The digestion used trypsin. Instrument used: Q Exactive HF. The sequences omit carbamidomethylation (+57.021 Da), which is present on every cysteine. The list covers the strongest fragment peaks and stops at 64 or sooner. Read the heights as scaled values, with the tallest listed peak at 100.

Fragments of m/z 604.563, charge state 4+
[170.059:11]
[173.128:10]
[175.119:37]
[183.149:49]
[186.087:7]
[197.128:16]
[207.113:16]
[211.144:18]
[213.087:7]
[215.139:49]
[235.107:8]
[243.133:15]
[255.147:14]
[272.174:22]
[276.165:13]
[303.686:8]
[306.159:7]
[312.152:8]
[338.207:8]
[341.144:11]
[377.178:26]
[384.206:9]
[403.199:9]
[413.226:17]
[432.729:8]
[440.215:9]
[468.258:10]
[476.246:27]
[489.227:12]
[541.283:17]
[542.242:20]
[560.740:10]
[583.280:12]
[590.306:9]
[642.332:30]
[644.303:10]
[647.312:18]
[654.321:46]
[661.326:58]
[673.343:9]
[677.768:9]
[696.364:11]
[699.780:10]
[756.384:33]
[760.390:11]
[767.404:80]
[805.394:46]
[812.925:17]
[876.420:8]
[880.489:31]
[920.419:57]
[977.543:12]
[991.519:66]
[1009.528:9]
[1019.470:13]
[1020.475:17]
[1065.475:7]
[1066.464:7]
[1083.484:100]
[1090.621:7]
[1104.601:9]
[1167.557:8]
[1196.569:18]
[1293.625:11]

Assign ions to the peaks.
* 175.119 = y1 +R
* 276.165 = y2 +T
* 413.226 = y3 +H
* 207.113 = y3^2+
* 541.283 = y4 +Q
* 642.332 = y5 +T
* 805.394 = y6 +Y
* 403.199 = y6^2+
* 920.419 = y7 +D
* 1083.484 = y8 +Y
* 542.242 = y8^2+
* 1196.569 = y9 +I
* 1293.625 = y10 +P
* 647.312 = y10^2+
* 243.133 = b2 +EL
* 1009.528 = b9
* 1065.475 = y8-H2O
* 1066.464 = y8-NH3
* 338.207 = b3-H2O
* 991.519 = b9-H2O
* 1104.601 = b10-H2O
* 215.139 = a2
* 183.149 = IP-CO internal
* 197.128 = PV internal
* 211.144 = IP internal
* 312.152 = PVD internal
* 468.258 = DRPV internal

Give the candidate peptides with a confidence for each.
ELIADRPVDIPIYDYTQHTR (99%)
Likely also present: AGETVWFGSDVGQVSDR, 3+, precursor 603.95. Ions: y3 377.178, y4 476.246, b6 644.303, y6 661.326, y7 760.390, y10 1019.470